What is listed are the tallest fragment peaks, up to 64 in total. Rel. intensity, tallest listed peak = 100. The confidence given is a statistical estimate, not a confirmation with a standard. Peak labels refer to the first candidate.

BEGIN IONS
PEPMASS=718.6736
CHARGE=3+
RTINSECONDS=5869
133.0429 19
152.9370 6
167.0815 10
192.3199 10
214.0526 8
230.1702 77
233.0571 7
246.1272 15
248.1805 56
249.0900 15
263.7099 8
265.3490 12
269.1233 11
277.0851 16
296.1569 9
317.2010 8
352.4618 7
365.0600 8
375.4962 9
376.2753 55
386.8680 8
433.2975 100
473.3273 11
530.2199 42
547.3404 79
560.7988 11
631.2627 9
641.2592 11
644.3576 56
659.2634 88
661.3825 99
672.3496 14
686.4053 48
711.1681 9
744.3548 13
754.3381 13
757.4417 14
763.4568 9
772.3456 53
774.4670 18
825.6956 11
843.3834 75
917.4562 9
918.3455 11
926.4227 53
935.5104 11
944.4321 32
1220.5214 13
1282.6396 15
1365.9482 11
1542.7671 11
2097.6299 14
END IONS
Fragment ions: 376.2753 [y1 +K(+229.16)], 433.2975 [y2 +G], 547.3404 [y3 +N], 661.3825 [y4 +N], 774.4670 [y5 +I], 530.2199 [b4], 659.2634 [b5 +E], 772.3456 [b6 +I], 843.3834 [b7 +A], 944.4321 [b8 +T], 644.3576 [y4-NH3], 757.4417 [y5-NH3], 269.1233 [b2-NH3], 754.3381 [b6-H2O], 926.4227 [b8-H2O], 744.3548 [a6], 249.0900 [int TM(+15.99)], 277.0851 [int M(+15.99)E], 133.0429 [C(cam) immonium], 230.1702 [intact tag]
Best hit: EREDEIATM(+15.99)EC(+57.02)INNGK(+229.16)
Certainty: high
Alternatives: none
Elemental formula: C83[13C]4H145N24[15N]O34S2
Share of listed intensity explained: 69%
Bond coverage: 10 of 15
Protein's organism: Homo sapiens
Measured neutral mass: 2152.999 Da

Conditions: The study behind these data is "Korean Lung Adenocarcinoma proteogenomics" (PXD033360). The material is from Homo sapiens. The sample: material: lung tissue; clinical group: never-smoker lung adenocarcinoma without EGFR or ALK alteration; extract: tryptic peptides, high-pH reversed-phase fraction, global proteome; fraction: 19. Proteolysis was carried out with trypsin. Instrument used: Q Exactive. Fragmentation used: HCD.